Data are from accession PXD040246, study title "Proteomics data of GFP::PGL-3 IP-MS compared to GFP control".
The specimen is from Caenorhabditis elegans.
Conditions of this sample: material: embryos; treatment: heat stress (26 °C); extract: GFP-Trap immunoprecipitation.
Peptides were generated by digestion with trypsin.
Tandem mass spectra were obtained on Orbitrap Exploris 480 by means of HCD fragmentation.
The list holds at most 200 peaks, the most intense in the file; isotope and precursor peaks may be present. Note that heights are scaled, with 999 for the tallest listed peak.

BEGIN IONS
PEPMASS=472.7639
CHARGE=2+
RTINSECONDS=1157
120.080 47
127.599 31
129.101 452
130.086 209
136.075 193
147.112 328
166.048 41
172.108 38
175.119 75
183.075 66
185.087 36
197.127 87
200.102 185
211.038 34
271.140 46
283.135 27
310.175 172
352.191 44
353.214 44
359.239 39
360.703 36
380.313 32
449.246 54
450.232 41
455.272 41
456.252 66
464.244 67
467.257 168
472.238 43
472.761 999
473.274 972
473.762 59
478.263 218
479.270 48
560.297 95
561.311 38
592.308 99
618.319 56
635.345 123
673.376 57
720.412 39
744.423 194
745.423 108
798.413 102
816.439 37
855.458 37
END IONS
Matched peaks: y(1)-H2O+ = 129.101; y(1)-NH3+ = 130.086; imm(Y) = 136.075; y(1)+ = 147.112; a(2)+ = 197.127; y(2)+ = 310.175; y(6)-NH3++ = 352.191; b(3)+ = 353.214; y(6)++ = 360.703; b(4)-H2O+ = 449.246; b(4)-NH3+ = 450.232; prec-NH3++ = 464.244; b(4)+ = 467.257; prec++ = 472.761; y(4)+ = 478.263; y(4)+ iso1 = 479.270; y(5)+ = 592.308; b(6)-NH3+ = 618.319; b(6)+ = 635.345; y(6)+ = 720.412; b(7)+ = 798.413
First choice: [Gln->pyro-Glu]-QIKNPAYK [almost certain]
Modifications: cyclisation to pyroglutamate on the N-terminus; Elemental formula: C44H69N11O12; Theoretical neutral mass: 943.5127 Da; Matched intensity: 59%; Species: Caenorhabditis elegans